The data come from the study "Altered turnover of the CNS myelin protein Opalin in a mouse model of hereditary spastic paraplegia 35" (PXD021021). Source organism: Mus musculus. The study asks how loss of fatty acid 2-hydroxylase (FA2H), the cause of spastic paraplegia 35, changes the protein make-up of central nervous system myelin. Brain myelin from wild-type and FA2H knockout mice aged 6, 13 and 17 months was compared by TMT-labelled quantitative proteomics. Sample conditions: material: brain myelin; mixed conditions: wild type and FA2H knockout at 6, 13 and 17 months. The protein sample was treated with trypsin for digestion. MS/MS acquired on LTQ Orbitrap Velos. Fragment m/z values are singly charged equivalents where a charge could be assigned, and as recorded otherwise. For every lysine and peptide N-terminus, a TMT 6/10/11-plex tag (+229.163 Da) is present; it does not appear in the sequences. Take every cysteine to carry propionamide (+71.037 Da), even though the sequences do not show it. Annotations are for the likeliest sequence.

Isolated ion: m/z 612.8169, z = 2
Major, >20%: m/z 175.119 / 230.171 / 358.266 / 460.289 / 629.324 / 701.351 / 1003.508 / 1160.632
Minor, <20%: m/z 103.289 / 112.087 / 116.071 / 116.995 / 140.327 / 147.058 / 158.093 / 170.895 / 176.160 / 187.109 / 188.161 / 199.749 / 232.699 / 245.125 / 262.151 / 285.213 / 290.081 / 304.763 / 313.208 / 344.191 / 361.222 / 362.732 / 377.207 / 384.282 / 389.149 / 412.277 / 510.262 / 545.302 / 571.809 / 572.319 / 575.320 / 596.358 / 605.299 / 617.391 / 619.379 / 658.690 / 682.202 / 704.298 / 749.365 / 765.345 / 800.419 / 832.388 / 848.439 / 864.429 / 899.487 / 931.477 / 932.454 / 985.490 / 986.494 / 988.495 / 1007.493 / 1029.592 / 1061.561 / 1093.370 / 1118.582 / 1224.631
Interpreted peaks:
112.087 → imm(R-NH3)
158.093 → y1-NH3
175.119 → y1
230.171 → whole tag
245.125 → y2-NH3
262.151 → y2
344.191 → y3-NH3
361.222 → y3
377.207 → b1
389.149 → int VCD
412.277 → b2-CH4SO
460.289 → y4
575.320 → y5
701.351 → b4-CH4SO
749.365 → y6
765.345 → b4
800.419 → b5-CH4SO
848.439 → y7
864.429 → b5
899.487 → b6-CH4SO
1224.631 → precursor
Suggested sequence: M[Oxidation]VCDVVSR - 99%
Error: -1.0 ppm
Share of listed intensity explained: 40%
Bonds covered: 7 of 7
Protein match: Guanine nucleotide-binding protein G(o) subunit alpha (Gnao1, P18872)
Residues: 106-113
Species: Mus musculus